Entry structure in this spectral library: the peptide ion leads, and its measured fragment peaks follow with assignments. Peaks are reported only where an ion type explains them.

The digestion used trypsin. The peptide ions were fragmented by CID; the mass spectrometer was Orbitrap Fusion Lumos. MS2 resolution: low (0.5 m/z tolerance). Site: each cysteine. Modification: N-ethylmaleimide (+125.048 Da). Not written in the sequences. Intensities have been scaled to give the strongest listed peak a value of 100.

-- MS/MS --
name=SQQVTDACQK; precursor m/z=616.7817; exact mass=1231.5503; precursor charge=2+
#m/e	Abundance [%]	annotation
216.1	20.3	b2
344.1	21.4	b3
415.2	9.5	a4
443.0	50.3	b4
500.2	13.2	y8-H2O²⁺
509.1	24.6	y8²⁺
544.1	12.5	b5
545.2	6.0	b5+i
573.4	12.3	y9²⁺
574.2	18.3	y4
608.0	61.4	parent-H2O²⁺
659.1	7.6	b6
689.1	32.2	y5
790.2	98.7	y6
889.2	79.6	y7
958.2	5.2	b8
999.2	9.0	y8-H2O
1000.3	9.3	y8-NH3
1017.4	100.0	y8
1086.2	14.7	b9
Reliability: confident

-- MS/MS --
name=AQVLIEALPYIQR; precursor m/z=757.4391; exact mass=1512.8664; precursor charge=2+
#m/e	Abundance [%]	annotation
299.2	7.0	b3
525.3	10.0	b5
654.1	11.1	b6
676.2	100.0	y5
677.3	5.1	y5+i
725.2	25.2	b7
789.3	33.5	y6
810.5	5.3	a8
821.2	9.0	b8-NH3
838.3	58.4	b8
860.3	17.8	y7
989.2	27.7	y8
1102.5	10.0	y9
1211.6	8.9	b11
Reliability: confident

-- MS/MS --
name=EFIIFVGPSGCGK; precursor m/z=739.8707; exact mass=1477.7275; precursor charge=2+
#m/e	Abundance [%]	annotation
277.1	7.9	b2
372.1	12.3	b3-H2O
390.1	20.9	b3
475.1	5.4	a4
485.1	20.4	b4-H2O
503.1	11.1	b4
545.0	3.2	y10²⁺
601.9	11.5	y11²⁺
622.0	4.2	a5
632.1	27.1	b5-H2O
650.1	23.0	b5
673.0	41.2	y6
721.3	9.5	a6
730.2	100.0	y7
749.2	31.9	b6
778.4	2.5	a7
788.2	10.8	b7-H2O
806.3	27.4	b7
829.2	55.7	y8
976.3	86.5	y9
977.4	3.0	y9+i
990.3	2.4	b9
1089.4	42.6	y10
1202.6	10.9	y11
1275.4	2.4	b11
Reliability: confident

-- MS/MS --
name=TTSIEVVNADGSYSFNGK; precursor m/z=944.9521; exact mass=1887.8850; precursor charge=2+
#m/e	Abundance [%]	annotation
552.1	22.4	y5
631.1	12.1	b6
712.3	10.8	b7-H2O
715.2	24.5	y6
730.1	14.2	b7
802.1	15.5	y7
843.9	10.9	y16²⁺
859.2	48.1	y8
915.3	23.3	b9
935.7	16.5	parent-H2O²⁺
974.4	45.5	y9
1030.5	18.8	b10
1045.3	30.7	y10
1159.4	100.0	y11
1258.4	57.2	y12
1337.5	13.4	b13
1357.5	25.7	y13
1486.4	13.5	y14
1685.8	14.7	b16
Reliability: confident

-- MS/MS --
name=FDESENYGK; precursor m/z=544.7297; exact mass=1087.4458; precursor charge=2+
#m/e	Abundance [%]	annotation
204.2	7.7	y2
235.1	10.3	a2
245.1	2.4	b2-H2O
263.0	41.5	b2
367.1	7.0	y3
392.1	17.7	b3
413.6	2.6	y7²⁺
479.1	5.6	b4
481.0	14.8	y4
535.7	64.4	parent-H2O²⁺
590.2	4.0	b5-H2O
608.0	4.6	b5
610.1	17.9	y5
611.2	2.6	y5+i
697.0	37.9	y6
722.0	2.9	b6
808.1	7.5	y7-H2O
826.1	100.0	y7
827.3	2.6	y7+i
885.1	8.2	b7
941.3	17.3	y8
Reliability: confident